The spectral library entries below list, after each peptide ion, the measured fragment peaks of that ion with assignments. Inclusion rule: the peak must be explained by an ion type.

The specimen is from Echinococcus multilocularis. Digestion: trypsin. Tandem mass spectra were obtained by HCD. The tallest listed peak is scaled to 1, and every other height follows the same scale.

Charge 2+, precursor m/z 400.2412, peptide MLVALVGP
70.066 0.27 "imm. P"
72.082 0.29 "imm. V"
86.097 0.30 "imm. L/I"
104.053 0.13 "imm. M"
116.071 1.00 "y1"
129.102 0.02 "VG-CO internal"
143.118 0.06 "VA-CO internal"
155.081 0.02 "y2-H2O"
157.097 0.01 "VG internal"
157.134 0.01 "AL-CO internal"
171.113 0.07 "VA internal"
173.092 0.93 "y2"
185.129 0.05 "AL internal"
185.165 0.05 "LV-CO internal"
213.160 0.05 "LV internal"
217.137 0.22 "a2"
245.132 0.17 "b2"
270.180 0.01 "LVG internal"
272.161 0.02 "y3"
284.197 0.20 "LVA internal"
341.217 0.01 "ALVG internal"
344.200 0.14 "b3"
383.266 0.02 "VALV internal"
387.245 0.03 "a4"
397.279 0.02 "LVAL internal"
415.236 0.13 "b4"
500.323 0.02 "a5"
528.321 0.02 "b5"
Reliability: very high, 99%

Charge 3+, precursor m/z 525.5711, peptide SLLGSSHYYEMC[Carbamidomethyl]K
110.072 0.12 "imm. H"
129.102 0.13 "y1-H2O"
130.087 0.07 "y1-NH3"
133.043 0.08 "imm. C(cam)"
136.076 0.03 "imm. Y"
143.118 0.03 "LG-CO internal"
147.113 0.10 "y1"
171.113 0.03 "LG internal"
173.129 1.00 "a2"
197.104 0.02 "SH-CO internal"
201.123 0.21 "b2"
225.098 0.03 "SH internal"
289.132 0.04 "y2-H2O"
290.116 0.02 "y2-NH3"
292.078 0.01 "MC[Carbamidomethyl] internal"
293.111 0.02 "YE internal"
301.129 0.02 "HY internal"
307.143 0.14 "y2"
369.151 0.03 "GSSH internal"
438.184 0.09 "y3"
456.175 0.02 "YYE internal"
515.709 0.04 "y7++"
559.215 0.02 "y8++"
567.224 0.04 "y4"
593.237 0.02 "HYYE internal"
622.246 0.02 "y10-H2O++"
631.255 0.06 "y10++"
687.791 0.03 "y11++"
730.288 0.10 "y5"
893.355 0.11 "y6"
1030.406 0.02 "y7"
1261.485 0.01 "y10"
Reliability: very high, 99%

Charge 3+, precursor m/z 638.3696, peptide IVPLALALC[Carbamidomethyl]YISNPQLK
133.043 0.48 "imm. C(cam)"
136.076 1.00 "imm. Y"
147.113 0.20 "y1"
157.133 0.09 "LA-CO internal"
173.129 0.04 "IS-CO internal"
183.113 0.04 "IS-H2O internal"
183.149 0.33 "PL-CO internal"
185.129 0.13 "LA internal"
185.165 0.78 "a2"
198.124 0.04 "PQ-CO internal"
201.123 0.08 "IS internal"
202.082 0.06 "SN internal"
211.144 0.37 "PL internal"
213.160 0.27 "b2"
226.119 0.44 "PQ internal"
249.160 0.13 "YI-CO internal"
256.166 0.09 "ALA internal"
260.197 0.14 "y2"
274.122 0.06 "LC[Carbamidomethyl] internal"
277.155 0.04 "YI internal"
282.181 0.60 "PLA internal"
296.106 0.13 "C[Carbamidomethyl]Y-CO internal"
298.213 0.05 "LAL internal"
299.136 0.03 "SNP internal"
324.100 0.07 "C[Carbamidomethyl]Y internal"
339.203 0.19 "PQL internal"
340.162 0.04 "NPQ internal"
345.159 0.08 "ALC[Carbamidomethyl] internal"
369.251 0.06 "LALA internal"
371.231 0.04 "y3-NH3"
395.265 0.28 "PLAL internal"
427.194 0.06 "SNPQ internal"
437.183 0.08 "LC[Carbamidomethyl]Y internal"
453.243 0.04 "NPQL internal"
466.301 0.59 "PLALA internal"
485.308 0.84 "y4"
508.225 0.04 "ALC[Carbamidomethyl]Y internal"
579.388 0.32 "PLALAL internal"
582.325 0.04 "y5-NH3"
599.352 0.21 "y5"
607.415 0.04 "b6"
669.358 0.03 "y6-NH3"
678.453 0.08 "b7"
686.383 0.83 "y6"
799.469 0.41 "y7"
962.531 0.33 "y8"
1122.565 0.13 "y9"
1235.642 0.06 "y10"
1306.677 0.06 "y11"
Reliability: very high, 99%